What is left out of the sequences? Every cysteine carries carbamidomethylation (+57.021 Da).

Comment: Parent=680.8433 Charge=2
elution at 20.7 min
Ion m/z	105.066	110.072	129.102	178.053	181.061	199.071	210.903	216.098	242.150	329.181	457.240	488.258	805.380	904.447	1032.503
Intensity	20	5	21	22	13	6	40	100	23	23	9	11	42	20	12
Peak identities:
b2-NH3 199.071
b2 216.098
int QL 242.150
b3 329.181
b4 457.240
y4 488.258
y7 805.380
y8 904.447
y9 1032.503
ID: SQLQVSTEQRGQ
Conf.: very likely
PTMs: none; Theoretical neutral mass: 1359.6743 Da; Error: -1.6 ppm; Cleavages seen: 5 of 11; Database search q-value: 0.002; Measured neutral mass: 1359.672 Da

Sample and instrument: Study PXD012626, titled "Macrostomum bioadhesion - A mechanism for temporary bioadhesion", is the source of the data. The origin of the sample is Macrostomum lignano. The sample: strain: DV1; material: adhesive footprints. Peptides were produced with chymotrypsin as the protease. Setup: Q Exactive, HCD.